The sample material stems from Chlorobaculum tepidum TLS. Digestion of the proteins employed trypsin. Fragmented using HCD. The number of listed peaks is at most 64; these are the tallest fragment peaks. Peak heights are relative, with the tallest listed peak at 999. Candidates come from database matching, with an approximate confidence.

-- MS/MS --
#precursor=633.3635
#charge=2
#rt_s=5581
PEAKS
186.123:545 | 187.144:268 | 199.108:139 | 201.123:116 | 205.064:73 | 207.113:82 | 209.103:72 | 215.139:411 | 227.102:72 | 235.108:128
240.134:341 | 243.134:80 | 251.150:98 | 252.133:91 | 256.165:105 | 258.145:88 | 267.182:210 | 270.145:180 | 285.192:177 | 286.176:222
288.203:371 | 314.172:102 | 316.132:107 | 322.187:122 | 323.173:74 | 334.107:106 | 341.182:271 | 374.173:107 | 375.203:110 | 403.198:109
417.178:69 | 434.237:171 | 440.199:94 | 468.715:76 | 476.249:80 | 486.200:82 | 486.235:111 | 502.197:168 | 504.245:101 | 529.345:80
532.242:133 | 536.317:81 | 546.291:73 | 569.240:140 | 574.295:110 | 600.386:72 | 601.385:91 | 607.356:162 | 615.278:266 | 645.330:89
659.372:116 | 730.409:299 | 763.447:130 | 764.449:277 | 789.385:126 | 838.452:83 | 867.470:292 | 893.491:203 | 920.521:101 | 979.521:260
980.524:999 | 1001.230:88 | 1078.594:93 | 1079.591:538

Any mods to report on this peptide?
No, none.

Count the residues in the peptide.
The peptide is 12 residues long.

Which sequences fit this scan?
TLALHAIAEAQK
Est. probability: 0.99

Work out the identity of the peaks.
{"187.144": "a2", "215.139": "b2", "256.165": "internal-AIA", "258.145": "y2-17", "286.176": "b3", "314.172": "internal-IAE", "322.187": "internal-ALH", "434.237": "y8^2", "536.317": "b5", "546.291": "y5", "607.356": "b6", "659.372": "y6", "730.409": "y7", "867.470": "y8", "920.521": "b9"}

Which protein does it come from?
Protein RecA (recA, O52393), residues 87 to 98.

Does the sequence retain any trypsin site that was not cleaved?
It has none.

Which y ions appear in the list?
y5, y6, y7 and y8.

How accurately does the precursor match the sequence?
Referenced to the computed m/z of 633.3642, the error is -1.2 ppm.